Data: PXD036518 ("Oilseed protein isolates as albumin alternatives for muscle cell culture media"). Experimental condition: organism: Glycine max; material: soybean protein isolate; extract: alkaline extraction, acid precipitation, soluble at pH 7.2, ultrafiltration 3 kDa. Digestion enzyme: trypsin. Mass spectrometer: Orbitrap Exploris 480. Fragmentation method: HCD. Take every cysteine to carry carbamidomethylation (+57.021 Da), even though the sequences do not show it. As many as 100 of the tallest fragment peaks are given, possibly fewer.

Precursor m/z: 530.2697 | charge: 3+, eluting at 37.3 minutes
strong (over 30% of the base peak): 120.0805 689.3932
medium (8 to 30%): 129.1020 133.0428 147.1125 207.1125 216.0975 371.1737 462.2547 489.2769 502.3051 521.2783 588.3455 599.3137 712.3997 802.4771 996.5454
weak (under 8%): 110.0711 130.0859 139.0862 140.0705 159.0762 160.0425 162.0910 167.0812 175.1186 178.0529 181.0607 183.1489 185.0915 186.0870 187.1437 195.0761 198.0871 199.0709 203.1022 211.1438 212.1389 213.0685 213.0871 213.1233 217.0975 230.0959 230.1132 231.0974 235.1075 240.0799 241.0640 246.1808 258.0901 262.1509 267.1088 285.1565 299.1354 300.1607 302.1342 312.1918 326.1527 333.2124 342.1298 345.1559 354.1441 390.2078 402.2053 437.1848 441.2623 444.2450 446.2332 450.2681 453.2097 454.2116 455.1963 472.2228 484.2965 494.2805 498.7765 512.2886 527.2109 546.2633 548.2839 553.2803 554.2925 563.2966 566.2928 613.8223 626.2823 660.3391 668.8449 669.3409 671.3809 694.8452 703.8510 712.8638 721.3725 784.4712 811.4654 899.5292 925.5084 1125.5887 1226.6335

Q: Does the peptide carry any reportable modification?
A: None.

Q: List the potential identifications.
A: FSQTEANVLHESVK (99%)

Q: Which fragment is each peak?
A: 110.0711 = H immonium, 120.0805 = F immonium, 129.1020 = y1-H2O, 130.0859 = y1-NH3, 147.1125 = y1, 186.0870 = AN internal, 198.0871 = SQ-H2O internal, 203.1022 = TE-CO internal, 207.1125 = a2, 213.0871 = TE-H2O internal, 216.0975 = SQ internal, 217.0975 = b2-H2O, 230.1132 = QT internal, 231.0974 = TE internal, 235.1075 = b2, 246.1808 = y2, 267.1088 = HE internal, 285.1565 = ANV internal, 300.1607 = y5^2+, 302.1342 = TEA internal, 333.2124 = y3, 345.1559 = b3-H2O, 444.2450 = y4-H2O, 453.2097 = HESV internal, 462.2547 = y4, 498.7765 = y9^2+, 554.2925 = y10-H2O^2+, 563.2966 = y10^2+, 599.3137 = y5, 613.8223 = y11^2+, 668.8449 = y12-H2O^2+, 669.3409 = y12-NH3^2+, 712.3997 = y6, 721.3725 = y13^2+, 811.4654 = y7, 925.5084 = y8, 996.5454 = y9, 1125.5887 = y10, 1226.6335 = y11
Another precursor seems to contribute: CPLTVVQSR, 2+, precursor 530.28. Ions: 175.1186 = y1, 258.0901 = b2, 262.1509 = y2, 371.1737 = b3, 390.2078 = y3, 472.2228 = b4, 489.2769 = y4, 588.3455 = y5, 689.3932 = y6, 802.4771 = y7, 899.5292 = y8